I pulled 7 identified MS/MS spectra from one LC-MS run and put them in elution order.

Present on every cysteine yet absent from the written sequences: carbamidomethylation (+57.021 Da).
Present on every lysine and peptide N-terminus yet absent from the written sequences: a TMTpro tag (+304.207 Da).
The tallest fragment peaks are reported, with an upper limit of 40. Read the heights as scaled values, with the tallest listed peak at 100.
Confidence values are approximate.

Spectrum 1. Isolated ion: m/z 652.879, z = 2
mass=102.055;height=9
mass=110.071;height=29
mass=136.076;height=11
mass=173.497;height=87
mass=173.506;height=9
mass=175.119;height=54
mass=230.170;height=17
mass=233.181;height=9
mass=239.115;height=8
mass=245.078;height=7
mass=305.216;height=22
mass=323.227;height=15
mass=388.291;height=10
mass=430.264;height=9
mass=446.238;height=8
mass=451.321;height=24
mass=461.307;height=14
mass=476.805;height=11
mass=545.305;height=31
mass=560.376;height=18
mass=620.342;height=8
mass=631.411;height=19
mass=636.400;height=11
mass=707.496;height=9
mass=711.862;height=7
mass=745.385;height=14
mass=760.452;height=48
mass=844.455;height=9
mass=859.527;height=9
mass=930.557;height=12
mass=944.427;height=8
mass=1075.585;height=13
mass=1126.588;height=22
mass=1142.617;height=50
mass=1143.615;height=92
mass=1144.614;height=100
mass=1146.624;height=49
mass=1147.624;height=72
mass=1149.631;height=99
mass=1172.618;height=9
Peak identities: y1 +R = 175.119 | y4 +AAE = 446.238 | y5 +V = 545.305 | y7 +AE = 745.385 | y8 +V = 844.455 | b2 +GV = 461.307 | b3 +V = 560.376 | b4 +A = 631.411 | b5 +E = 760.452 | b6 +V = 859.527 | b7 +A = 930.557 | imm(E) = 102.055 | intact tag = 305.216
Top candidate: GVVAEVAAER
Estimated confidence: confident, 99%
Modifications: only the fixed ones; Elemental formula: C50[13C]7H98N14[15N]2O18; Calculated mass: 1303.7421 Da; Protein's organism: Mus musculus; Stretches of unproven order: G1-V2, A8-E9

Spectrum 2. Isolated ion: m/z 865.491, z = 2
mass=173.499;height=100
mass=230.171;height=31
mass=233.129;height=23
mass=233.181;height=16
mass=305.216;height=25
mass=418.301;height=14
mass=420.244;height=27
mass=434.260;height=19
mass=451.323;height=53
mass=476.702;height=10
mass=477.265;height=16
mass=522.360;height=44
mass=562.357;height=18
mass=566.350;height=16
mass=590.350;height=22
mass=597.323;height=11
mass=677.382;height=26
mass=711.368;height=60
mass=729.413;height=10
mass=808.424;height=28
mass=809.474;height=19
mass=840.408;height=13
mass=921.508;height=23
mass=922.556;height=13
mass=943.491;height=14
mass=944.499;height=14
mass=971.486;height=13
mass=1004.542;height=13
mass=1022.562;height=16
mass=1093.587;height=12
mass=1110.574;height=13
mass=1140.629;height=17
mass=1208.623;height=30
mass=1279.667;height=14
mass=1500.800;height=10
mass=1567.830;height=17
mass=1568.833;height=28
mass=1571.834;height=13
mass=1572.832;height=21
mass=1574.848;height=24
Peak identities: y1 +K = 451.323 | y2 +A = 522.360 | y5 +TAD = 809.474 | y6 +L = 922.556 | y8 +SM = 1140.629 | b1 +D = 420.244 | b2 +G = 477.265 | b3 +I = 590.350 | b4 +S = 677.382 | b5 +M = 808.424 | b6 +L = 921.508 | b7 +T = 1022.562 | b8 +A = 1093.587 | b9 +D = 1208.623 | b10 +A = 1279.667 | b7-18 = 1004.542 | a3 = 562.357 | intact tag = 305.216
Top candidate: DGISMLTADAK
Estimated confidence: confident, 99%
Modifications: only the fixed ones; Elemental formula: C62[13C]14H130N14[15N]4O24S; Calculated mass: 1728.9577 Da; Protein's organism: Mus musculus; Stretches of unproven order: none

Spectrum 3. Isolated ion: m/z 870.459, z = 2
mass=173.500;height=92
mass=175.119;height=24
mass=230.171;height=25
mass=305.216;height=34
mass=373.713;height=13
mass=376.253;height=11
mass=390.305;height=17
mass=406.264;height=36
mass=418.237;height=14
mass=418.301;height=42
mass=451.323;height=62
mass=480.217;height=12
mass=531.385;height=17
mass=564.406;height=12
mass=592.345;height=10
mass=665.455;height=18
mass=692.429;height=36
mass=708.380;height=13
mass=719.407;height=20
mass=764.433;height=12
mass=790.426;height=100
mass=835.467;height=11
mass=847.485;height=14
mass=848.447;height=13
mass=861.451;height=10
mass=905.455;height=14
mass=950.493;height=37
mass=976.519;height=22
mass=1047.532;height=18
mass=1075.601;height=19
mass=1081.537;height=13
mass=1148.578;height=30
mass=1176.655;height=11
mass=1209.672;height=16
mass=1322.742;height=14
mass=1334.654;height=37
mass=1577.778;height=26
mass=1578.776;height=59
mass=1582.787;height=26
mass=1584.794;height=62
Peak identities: y1 +R = 175.119 | y7 = 790.426 | y8 +D = 905.455 | y10 +AA = 1047.532 | y11 +T = 1148.578 | y12 +W = 1334.654 | b1 +T = 406.264 | b2 +W = 592.345 | b4 +TA = 764.433 | b5 +A = 835.467 | b6 +D = 950.493 | b7 +M = 1081.537 | precursor-18^2+ = 861.451 | intact tag = 305.216
Top candidate: TWTAADMAAQITR
Estimated confidence: confident, 99%
Modifications: only the fixed ones; Elemental formula: C69[13C]7H123N19[15N]2O23S; Calculated mass: 1738.8997 Da; Stretches of unproven order: A8-T12
Probably mixed in: LLSNDEVTIK, charge 2, m/z 870.53; its peaks: y1 = 451.323 | b2 = 531.385 | y2 = 564.406 | y3 = 665.455 | b5 = 847.485 | b7 = 1075.601 | b8 = 1176.655 | y8 = 1209.672

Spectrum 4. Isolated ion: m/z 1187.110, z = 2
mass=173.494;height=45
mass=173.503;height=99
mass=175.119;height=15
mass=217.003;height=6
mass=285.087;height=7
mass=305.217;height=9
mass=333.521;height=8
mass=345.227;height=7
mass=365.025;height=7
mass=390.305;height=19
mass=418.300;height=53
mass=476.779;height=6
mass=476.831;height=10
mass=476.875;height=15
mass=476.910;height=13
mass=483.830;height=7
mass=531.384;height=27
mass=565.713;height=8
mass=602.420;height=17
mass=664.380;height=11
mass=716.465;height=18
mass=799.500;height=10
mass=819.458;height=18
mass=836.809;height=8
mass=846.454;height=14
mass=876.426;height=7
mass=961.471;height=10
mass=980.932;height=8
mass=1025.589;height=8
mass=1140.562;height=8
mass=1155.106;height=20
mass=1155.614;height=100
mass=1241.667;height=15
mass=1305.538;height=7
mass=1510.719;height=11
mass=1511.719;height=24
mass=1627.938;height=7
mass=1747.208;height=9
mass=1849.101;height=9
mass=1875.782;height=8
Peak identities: y1 +R = 175.119 | y5 = 664.380 | y9 = 1140.562 | y13 = 1510.719 | b1 +L = 418.300 | b2 +I = 531.384 | b3 +A = 602.420 | b4 +N = 716.465 | b5-64 = 799.500 | a1 = 390.305 | precursor-64^2+ = 1155.106 | intact tag = 305.217
Top candidate: LIANM[Oxidation]PESGPSYEFQLTR
Estimated confidence: probable, 90%
Modifications: oxidation on M5; Elemental formula: C99[13C]7H166N24[15N]2O33S; Calculated mass: 2372.2007 Da; Protein's organism: Mus musculus; Stretches of unproven order: P6-G9, P10-E13, F14-T17

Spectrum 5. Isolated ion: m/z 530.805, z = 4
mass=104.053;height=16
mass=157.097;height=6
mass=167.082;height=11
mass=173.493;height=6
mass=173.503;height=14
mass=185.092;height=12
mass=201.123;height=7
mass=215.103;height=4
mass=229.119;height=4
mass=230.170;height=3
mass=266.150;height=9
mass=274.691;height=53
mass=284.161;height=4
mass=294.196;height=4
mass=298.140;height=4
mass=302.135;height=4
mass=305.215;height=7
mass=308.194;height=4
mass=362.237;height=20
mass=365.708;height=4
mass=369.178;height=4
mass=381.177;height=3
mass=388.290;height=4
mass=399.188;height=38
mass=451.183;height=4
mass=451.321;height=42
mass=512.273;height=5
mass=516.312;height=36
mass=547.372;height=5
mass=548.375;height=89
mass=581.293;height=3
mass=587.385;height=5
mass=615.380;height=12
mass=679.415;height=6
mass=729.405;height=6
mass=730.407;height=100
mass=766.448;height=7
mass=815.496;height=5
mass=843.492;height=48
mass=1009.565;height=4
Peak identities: y1 +K = 451.321 | y2 +P = 548.375 | y2^2+ = 274.691 | y3 +M = 679.415 | y4 +S = 766.448 | b1 +G = 362.237 | b3 +PG = 516.312 | b4 +V = 615.380 | b5 +D = 730.407 | b6 +L = 843.492 | b8-18 = 1009.565 | a4 = 587.385 | a6 = 815.496 | int. GV = 157.097 | int. PS-18 = 167.082 | int. PS = 185.092 | int. LS = 201.123 | int. VD = 215.103 | int. DL = 229.119 | int. PSV-18 = 266.150 | int. PSV = 284.161 | int. SVD = 302.135 | int. PGVD = 369.178 | int. PSVD = 399.188 | int. PSVDL = 512.273 | imm(M) = 104.053 | intact tag = 305.215
Top candidate: GPGVDLPSVDLSMPK
Estimated confidence: confident, 99%
Modifications: only the fixed ones; Elemental formula: C82[13C]14H160N18[15N]4O28S; Calculated mass: 2119.1844 Da; Protein's organism: Mus musculus; Stretches of unproven order: P2-G3, P7-L11

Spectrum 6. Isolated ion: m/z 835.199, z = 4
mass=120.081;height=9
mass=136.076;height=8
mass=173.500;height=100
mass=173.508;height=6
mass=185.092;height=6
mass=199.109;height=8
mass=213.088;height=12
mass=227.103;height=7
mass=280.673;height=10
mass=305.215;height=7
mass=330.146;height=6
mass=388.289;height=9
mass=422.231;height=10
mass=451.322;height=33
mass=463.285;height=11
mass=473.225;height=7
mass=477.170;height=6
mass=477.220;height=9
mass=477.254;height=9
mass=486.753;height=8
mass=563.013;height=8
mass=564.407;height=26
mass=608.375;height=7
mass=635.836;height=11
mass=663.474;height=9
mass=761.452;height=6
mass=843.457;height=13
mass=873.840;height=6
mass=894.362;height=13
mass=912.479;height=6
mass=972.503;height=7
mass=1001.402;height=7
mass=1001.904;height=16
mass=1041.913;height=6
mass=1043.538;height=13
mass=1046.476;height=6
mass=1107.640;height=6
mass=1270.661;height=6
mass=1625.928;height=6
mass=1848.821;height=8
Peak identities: y1 +K = 451.322 | y2 +I = 564.407 | y3 +V = 663.474 | y7 = 1107.640 | b2 +TG = 463.285 | b6 = 843.457 | b7 +E = 972.503 | b8 +A = 1043.538 | b10 +QV = 1270.661 | imm(F) = 120.081 | intact tag = 305.215
Top candidate: TGPPGEEAQVTSQFIADVVDNSQVIK
Estimated confidence: probable, 90%
Modifications: only the fixed ones; Elemental formula: C134[13C]14H239N33[15N]4O49; Calculated mass: 3336.7698 Da; Protein's organism: Mus musculus; Stretches of unproven order: T1-G2, P3-E6, Q9-V10, T11-V19, D20-Q23

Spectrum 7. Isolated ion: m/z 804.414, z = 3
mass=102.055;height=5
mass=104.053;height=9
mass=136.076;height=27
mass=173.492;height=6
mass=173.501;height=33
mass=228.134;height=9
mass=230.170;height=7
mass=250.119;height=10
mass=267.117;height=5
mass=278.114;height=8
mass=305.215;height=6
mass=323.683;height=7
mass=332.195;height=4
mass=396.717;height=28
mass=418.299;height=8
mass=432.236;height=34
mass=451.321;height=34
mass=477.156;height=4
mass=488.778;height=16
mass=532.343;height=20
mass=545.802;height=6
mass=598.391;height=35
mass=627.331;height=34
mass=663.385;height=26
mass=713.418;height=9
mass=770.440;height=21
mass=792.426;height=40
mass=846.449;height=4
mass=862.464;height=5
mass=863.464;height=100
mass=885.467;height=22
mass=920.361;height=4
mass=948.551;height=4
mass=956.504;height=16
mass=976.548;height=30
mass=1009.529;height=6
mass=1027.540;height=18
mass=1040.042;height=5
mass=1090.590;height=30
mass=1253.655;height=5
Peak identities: y1 +K = 451.321 | y2 +F = 598.391 | y3 +D = 713.418 | y4 +G = 770.440 | y5 +D = 885.467 | y6 +A = 956.504 | y7 +A = 1027.540 | b1 +L = 418.299 | b2 +N = 532.343 | b3 +M = 663.385 | b4 +E = 792.426 | b5 +A = 863.464 | b6 +I = 976.548 | b7 +N = 1090.590 | b8 +Y = 1253.655 | y7-18 = 1009.529 | a6 = 948.551 | int. IN = 228.134 | int. NY-28 = 250.119 | int. NY = 278.114 | imm(E) = 102.055 | imm(M) = 104.053 | imm(Y) = 136.076 | intact tag = 305.215
Top candidate: LNMEAINYMAADGDFK
Estimated confidence: confident, 99%
Modifications: only the fixed ones; Elemental formula: C94[13C]14H169N21[15N]4O32S2; Calculated mass: 2410.2158 Da; Protein's organism: Mus musculus; Stretches of unproven order: none

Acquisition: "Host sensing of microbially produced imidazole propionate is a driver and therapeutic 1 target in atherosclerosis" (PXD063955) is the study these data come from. The analysed material came from Mus musculus. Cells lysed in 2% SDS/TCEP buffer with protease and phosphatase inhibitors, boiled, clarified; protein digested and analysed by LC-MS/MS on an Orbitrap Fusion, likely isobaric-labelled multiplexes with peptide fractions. The peptides result from digestion with trypsin. Spectra were acquired by HCD fragmentation; the instrument was Orbitrap Fusion.